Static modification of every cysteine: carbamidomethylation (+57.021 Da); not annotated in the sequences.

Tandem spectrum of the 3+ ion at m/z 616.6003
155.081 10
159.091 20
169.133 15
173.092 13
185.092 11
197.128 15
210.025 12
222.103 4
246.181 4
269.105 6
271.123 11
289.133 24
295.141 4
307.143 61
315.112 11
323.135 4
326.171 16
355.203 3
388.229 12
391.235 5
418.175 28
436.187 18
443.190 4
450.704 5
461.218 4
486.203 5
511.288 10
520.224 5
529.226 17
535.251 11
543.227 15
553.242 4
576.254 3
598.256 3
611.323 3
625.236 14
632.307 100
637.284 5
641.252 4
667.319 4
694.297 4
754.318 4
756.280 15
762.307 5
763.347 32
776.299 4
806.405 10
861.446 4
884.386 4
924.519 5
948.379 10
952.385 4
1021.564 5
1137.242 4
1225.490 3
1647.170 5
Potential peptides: {"ATCKN(deam)GEWHMPVECK": "98%"}
Mods: deamidation on N5 | Elemental formula: C77H118N22O25S3 | Monoisotopic mass: 1846.7801 Da | Mass error: -0.5 ppm | Share of listed intensity explained: 67% | Bonds covered: 9 of 14 | Protein: Complement factor H (LOC106595673, A0ABM3CBC1) | Position in protein: 680-694 | Stretches of unproven order: A1-T2, C3-K4, N5-E7, C14-K15
Marked peaks:
  155.081 b2-H2O
  159.091 W immonium
  169.133 int PV-CO
  173.092 b2
  197.128 int PV
  269.105 int HM
  289.133 y2-H2O
  307.143 y2
  315.112 b3-H2O
  326.171 int PVE
  418.175 y3-H2O
  436.187 y3
  450.704 y7++
  461.218 b4
  486.203 int PVEC
  535.251 y4
  543.227 b9++
  632.307 y5
  694.297 y11++
  762.307 b7
  763.347 y6
  948.379 b8

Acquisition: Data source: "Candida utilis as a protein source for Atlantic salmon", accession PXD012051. Taxon: Salmo salar. Recorded for this sample: material: blood plasma. Cleavage enzyme: trypsin. Acquisition instrument: Q Exactive.